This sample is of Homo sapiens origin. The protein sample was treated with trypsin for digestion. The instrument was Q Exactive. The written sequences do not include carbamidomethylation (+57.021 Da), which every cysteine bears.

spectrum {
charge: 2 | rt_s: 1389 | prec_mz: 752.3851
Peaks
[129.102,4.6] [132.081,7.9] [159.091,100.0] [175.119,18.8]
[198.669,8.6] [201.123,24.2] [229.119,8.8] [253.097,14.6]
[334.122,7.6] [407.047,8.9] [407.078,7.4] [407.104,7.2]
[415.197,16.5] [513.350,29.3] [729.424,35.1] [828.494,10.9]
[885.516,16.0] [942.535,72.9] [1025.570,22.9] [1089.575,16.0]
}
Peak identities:
imm(W): 159.091
y1: 175.119
a2: 201.123
b2: 229.119
int WM(+15.99): 334.122
b3: 415.197
y4: 513.350
y6: 729.424
y7: 828.494
y8: 885.516
y9: 942.535
y10-CH4SO: 1025.570
y10: 1089.575
Candidate peptides:
  DIWM(+15.99)GGVSEPLKR (99%)
PTMs: oxidation on M4
Calculated monoisotopic mass: 1502.7551 Da
Bonds covered: 8 of 12
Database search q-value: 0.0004
Taxon: Homo sapiens
Order not shown by the fragments: D1-I2, S8-E9, P10-K12